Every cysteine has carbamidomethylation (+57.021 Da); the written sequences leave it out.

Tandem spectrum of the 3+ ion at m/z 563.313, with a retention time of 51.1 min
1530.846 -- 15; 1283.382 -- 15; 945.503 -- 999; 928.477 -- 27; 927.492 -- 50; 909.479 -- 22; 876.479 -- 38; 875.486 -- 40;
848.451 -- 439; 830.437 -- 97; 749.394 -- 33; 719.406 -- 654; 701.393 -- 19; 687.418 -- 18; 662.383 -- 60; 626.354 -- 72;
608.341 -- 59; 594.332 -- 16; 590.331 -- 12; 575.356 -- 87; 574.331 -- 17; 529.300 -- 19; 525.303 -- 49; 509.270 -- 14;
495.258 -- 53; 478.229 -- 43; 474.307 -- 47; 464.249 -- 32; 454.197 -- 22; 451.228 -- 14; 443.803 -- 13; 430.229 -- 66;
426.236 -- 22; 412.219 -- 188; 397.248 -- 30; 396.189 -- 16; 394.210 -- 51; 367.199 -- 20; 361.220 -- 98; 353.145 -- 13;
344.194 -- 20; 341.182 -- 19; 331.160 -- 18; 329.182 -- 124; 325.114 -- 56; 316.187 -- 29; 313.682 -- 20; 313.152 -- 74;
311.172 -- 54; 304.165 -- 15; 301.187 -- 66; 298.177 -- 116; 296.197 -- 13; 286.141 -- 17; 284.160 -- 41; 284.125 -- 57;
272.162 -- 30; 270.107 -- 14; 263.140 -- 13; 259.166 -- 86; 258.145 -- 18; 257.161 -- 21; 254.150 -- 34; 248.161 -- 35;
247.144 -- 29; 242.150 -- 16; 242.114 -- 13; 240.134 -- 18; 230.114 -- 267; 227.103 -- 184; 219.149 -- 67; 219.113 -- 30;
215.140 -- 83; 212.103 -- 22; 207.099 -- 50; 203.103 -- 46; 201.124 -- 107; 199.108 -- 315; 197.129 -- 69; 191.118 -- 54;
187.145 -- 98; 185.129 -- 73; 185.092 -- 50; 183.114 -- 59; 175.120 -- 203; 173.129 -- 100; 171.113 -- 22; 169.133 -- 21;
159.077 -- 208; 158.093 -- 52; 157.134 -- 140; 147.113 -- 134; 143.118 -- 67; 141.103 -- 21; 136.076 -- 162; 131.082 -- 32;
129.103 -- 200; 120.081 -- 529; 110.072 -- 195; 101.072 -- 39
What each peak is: 175.120 (y1 +R), 361.220 (y3 +SV), 474.307 (y4 +L), 575.356 (y5 +T), 662.383 (y6 +S), 719.406 (y7 +G), 848.451 (y8 +E), 945.503 (y9 +P), 159.077 (b2 +TG), 230.114 (b3 +A), 329.182 (b4 +V), 430.229 (b5 +T), 158.093 (y1-NH3), 257.161 (y2-NH3), 344.194 (y3-NH3), 701.393 (y7-H2O), 830.437 (y8-H2O), 927.492 (y9-H2O), 928.477 (y9-NH3), 464.249 (y9-H2O^2+), 212.103 (b3-H2O), 311.172 (b4-H2O), 412.219 (b5-H2O), 525.303 (b6-H2O), 626.354 (b7-H2O), 131.082 (a2), 301.187 (a4), 143.118 (int AV-CO), 169.133 (int VP-CO), 171.113 (int AV), 173.129 (int VT-CO), 183.114 (int VT-H2O), 187.145 (int TI-CO), 197.129 (int VP), 199.108 (int PE-CO), 201.124 (int VT), 215.140 (int TI), 227.103 (int PE), 254.150 (int AVT-H2O), 272.162 (int AVT), 284.125 (int PEG), 298.177 (int TVP), 316.187 (int TIT)
Peptide matches:
#1 TGAVTITVPEGSTLSVR (very high)
Protein: Uncharacterized protein (HMPREF9195_01905, A0AA87TEF7)
Location: 31-47
Stretches of unproven order: T1-G2, I6-V8, S15-V16

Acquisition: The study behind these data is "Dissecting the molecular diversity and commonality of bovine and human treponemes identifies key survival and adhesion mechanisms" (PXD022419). Proteins were digested with trypsin. The peptides were measured on Q Exactive.